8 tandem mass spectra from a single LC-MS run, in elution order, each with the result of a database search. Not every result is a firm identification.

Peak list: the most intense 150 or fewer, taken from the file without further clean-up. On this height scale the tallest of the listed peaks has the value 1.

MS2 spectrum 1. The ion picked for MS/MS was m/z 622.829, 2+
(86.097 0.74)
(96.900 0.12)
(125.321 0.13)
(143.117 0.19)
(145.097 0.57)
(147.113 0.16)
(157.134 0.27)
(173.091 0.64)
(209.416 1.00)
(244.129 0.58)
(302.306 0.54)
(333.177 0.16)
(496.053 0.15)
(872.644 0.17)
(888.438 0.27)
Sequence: TAAINDLNVDAK (0.90)
Monoisotopic mass: 1243.6408 Da
Residues the ladder does not order: T1-A2, N5-V9, D10-A11
Fragment assignments: 86.097 immonium L/I; 173.091 b2; 244.129 b3; 145.097 a2; 888.438 y8; 333.177 y3; 147.113 y1

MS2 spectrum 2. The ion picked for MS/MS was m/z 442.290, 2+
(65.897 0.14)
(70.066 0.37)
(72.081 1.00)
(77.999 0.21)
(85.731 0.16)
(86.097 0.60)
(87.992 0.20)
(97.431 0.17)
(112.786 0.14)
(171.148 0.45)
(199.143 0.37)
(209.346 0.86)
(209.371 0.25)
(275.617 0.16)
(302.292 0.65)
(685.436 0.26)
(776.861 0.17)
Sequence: VVVILQGR (0.60); else something unlisted (0.40)
Fragment assignments: 72.081 immonium V; 86.097 immonium L/I; 171.148 a2; 199.143 b2; 685.436 y6

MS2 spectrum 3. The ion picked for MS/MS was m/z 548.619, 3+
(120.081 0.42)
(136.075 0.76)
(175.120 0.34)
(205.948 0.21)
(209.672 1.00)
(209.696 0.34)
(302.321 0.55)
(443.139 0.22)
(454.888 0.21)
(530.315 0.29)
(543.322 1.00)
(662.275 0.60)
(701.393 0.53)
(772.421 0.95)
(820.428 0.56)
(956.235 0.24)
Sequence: M[Oxidation]LGETNPLASAPGTIR (0.90)
Monoisotopic mass: 1642.8349 Da
Residues the ladder does not order: M1-N6, P7-L8, S10-A11, P12-I15
Fragment assignments: 543.322 y5; 772.421 y8; 662.275 b6; 701.393 y7; 175.120 y1

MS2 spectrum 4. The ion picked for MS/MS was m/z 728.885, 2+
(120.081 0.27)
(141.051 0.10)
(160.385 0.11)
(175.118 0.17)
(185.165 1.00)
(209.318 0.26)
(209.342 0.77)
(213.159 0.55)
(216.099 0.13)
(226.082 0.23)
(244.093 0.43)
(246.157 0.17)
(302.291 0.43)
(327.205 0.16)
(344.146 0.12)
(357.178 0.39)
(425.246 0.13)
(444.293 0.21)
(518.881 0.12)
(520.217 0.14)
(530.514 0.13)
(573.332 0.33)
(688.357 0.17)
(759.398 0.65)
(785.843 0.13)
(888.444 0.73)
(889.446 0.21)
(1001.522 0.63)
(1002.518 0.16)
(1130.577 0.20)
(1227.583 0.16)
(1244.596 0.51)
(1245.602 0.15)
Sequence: VLNELEADEVVAR (0.99)
Monoisotopic mass: 1455.7569 Da
Residues the ladder does not order: V1-L2
Fragment assignments: 185.165 a2; 888.444 y8; 759.398 y7; 1001.522 y9; 213.159 b2; 1244.596 y11; 244.093 internal-NE; 357.178 internal-LNE; 573.332 y5; 226.082 internal-NE-H2O; 889.446 y8 isotope; 444.293 y4; 1130.577 y10; 246.157 y2; 688.357 y6; 175.118 y1; 1227.583 y11-NH3; 327.205 b3; 1002.518 y9 isotope; 1245.602 y11 isotope; 216.099 internal-NE-CO; 344.146 internal-DEV

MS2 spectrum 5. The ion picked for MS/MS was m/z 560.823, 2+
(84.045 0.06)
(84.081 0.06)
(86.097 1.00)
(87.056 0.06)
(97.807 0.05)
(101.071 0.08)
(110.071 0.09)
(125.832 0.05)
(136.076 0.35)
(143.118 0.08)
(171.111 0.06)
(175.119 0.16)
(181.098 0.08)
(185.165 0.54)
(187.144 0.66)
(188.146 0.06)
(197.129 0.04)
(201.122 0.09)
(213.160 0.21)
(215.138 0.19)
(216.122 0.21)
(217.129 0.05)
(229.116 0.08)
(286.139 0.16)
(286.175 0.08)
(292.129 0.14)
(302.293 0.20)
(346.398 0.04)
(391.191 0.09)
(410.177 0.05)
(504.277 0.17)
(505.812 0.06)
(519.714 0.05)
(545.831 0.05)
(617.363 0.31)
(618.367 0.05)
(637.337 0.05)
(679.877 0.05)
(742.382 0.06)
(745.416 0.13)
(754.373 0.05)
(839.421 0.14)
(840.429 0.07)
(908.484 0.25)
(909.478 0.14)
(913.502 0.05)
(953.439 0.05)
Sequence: VIYQLLTDR (0.99)
Monoisotopic mass: 1119.6288 Da
Residues the ladder does not order: V1-I2, T7-D8
Fragment assignments: 86.097 immonium L/I; 187.144 internal-LT-CO; 185.165 a2; 136.076 immonium Y; 617.363 b5; 908.484 y7; 213.160 b2; 215.138 internal-LT; 504.277 b4; 175.119 y1; 292.129 internal-YQ; 745.416 y6; 391.191 y3; 101.071 immonium Q; 188.146 internal-LT-CO isotope; 84.045 immonium Q-NH3; 618.367 b5 isotope; 197.129 internal-LT-H2O

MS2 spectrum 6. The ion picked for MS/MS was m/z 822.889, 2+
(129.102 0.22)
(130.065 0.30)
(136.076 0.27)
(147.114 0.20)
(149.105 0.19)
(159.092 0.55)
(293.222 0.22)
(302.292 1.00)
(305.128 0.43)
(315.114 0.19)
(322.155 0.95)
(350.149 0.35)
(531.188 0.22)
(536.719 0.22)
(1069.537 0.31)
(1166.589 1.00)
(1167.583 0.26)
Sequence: WYEPPSNFVYNTK (0.90)
Monoisotopic mass: 1643.7620 Da
Residues the ladder does not order: W1-Y2, P5-T12
Fragment assignments: 1166.589 y10; 322.155 a2; 159.092 immonium W; 350.149 b2; 1069.537 y9; 136.076 immonium Y; 1167.583 y10 isotope; 129.102 y1-H2O; 147.114 y1

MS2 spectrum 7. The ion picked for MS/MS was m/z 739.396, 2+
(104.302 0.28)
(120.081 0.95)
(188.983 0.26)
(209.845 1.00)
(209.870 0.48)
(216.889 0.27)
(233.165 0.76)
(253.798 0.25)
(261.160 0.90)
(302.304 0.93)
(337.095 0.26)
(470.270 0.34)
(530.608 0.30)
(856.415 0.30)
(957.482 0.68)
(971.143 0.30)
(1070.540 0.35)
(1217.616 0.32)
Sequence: FLFLTNNSAPTPR (0.90)
Monoisotopic mass: 1476.7725 Da
Residues the ladder does not order: F1-L2, N6-A9, P10-R13
Fragment assignments: 120.081 immonium F; 261.160 b2; 233.165 a2; 957.482 y9; 1070.540 y10; 470.270 y4; 1217.616 y11; 856.415 y8

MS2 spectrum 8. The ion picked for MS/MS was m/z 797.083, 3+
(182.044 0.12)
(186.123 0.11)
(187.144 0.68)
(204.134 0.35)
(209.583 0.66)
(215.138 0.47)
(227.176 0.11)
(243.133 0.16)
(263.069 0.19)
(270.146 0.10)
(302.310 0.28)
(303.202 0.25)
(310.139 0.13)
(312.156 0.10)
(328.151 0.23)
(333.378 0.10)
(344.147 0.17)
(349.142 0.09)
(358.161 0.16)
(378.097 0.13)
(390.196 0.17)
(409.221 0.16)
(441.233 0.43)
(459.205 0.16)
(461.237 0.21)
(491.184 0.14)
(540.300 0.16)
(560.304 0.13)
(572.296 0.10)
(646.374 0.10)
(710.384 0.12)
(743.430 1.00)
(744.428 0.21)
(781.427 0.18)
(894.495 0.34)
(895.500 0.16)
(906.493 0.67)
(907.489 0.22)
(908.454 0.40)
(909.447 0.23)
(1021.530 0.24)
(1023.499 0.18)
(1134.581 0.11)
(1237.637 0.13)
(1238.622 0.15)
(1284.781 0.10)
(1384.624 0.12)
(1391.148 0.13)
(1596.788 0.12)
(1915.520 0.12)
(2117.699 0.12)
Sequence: TLTAVHSAILDDM[Oxidation]VYPTEIVGK (0.90)
Monoisotopic mass: 2388.2247 Da
Residues the ladder does not order: T1-L2, T3-S7, L10-D12, M13-V14, T17-I19, G21-K22
Fragment assignments: 743.430 y7; 187.144 a2; 906.493 y8; 215.138 b2; 441.233 internal-PTEI; 204.134 y2; 894.495 b9; 303.202 y3; 328.151 internal-PTE; 907.489 y8 isotope; 744.428 y7 isotope; 461.237 internal-VYPT; 263.069 internal-DM[Oxidation]; 781.427 b8; 344.147 internal-LDD; 895.500 b9 isotope; 409.221 internal-TAVH; 243.133 internal-EI; 540.300 internal-PTEIV; 491.184 internal-LDDM[Oxidation]; 310.139 internal-PTE-H2O; 1237.637 b12; 378.097 internal-DDM[Oxidation]; 710.384 b7; 227.176 internal-IL; 1134.581 y10-H2O; 186.123 y2-H2O; 646.374 y6

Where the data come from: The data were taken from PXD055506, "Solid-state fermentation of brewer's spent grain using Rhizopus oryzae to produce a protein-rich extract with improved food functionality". The study's record names Hordeum vulgare and Rhizopus arrhizus. Recorded for this sample: treatment: solid-state fermentation with Rhizopus oryzae; material: brewer's spent grain. Protease used: trypsin. The mass spectrometer used was Q Exactive HF, with HCD as the fragmentation method.